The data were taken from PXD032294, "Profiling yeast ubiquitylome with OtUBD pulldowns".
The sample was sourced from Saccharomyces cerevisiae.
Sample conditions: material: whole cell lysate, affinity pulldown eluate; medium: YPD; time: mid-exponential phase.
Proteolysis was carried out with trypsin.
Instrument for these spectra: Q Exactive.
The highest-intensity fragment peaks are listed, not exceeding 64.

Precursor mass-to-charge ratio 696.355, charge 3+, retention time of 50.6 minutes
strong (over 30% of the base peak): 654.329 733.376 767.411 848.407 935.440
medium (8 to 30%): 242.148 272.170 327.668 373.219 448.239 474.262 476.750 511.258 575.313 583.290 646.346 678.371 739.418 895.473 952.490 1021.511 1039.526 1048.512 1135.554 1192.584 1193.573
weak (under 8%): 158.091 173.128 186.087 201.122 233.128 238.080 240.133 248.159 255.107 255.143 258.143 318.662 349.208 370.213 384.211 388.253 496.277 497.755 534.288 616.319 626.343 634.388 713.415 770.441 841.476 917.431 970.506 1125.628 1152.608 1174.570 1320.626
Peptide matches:
  RHSTTAIQGSISDSATTTPR	firm, 99%
Modifications: none
Share of listed intensity explained: 87%
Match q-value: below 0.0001
Protein: Protein ECM21 (ECM21, P38167)
Observed mass: 2086.043 Da
Residues whose order the peaks leave open: R1-T5, P19-R20
Peak annotations:
935.440: y9
767.411: b7
654.329: b6
733.376: y7
848.407: y8
1192.584: y12
1021.511: b10-H2O
575.313: y5
895.473: b8
1039.526: b10
1048.512: y10
511.258: b10-H2O^2
646.346: y6
476.750: b9^2
739.418: a7
272.170: y2
327.668: b6^2
448.239: b8^2
1135.554: y11
583.290: b5
952.490: b9
242.148: internal IQ
474.262: y4
373.219: y3
201.122: internal SI
917.431: y9-H2O
384.211: b7^2
1174.570: y12-H2O
1320.626: y13
173.128: internal SI-CO
1152.608: b11
240.133: internal GSI-H2O
255.143: y2-NH3
318.662: b6-H2O^2
258.143: internal GSI
186.087: internal QG
158.091: y1-NH3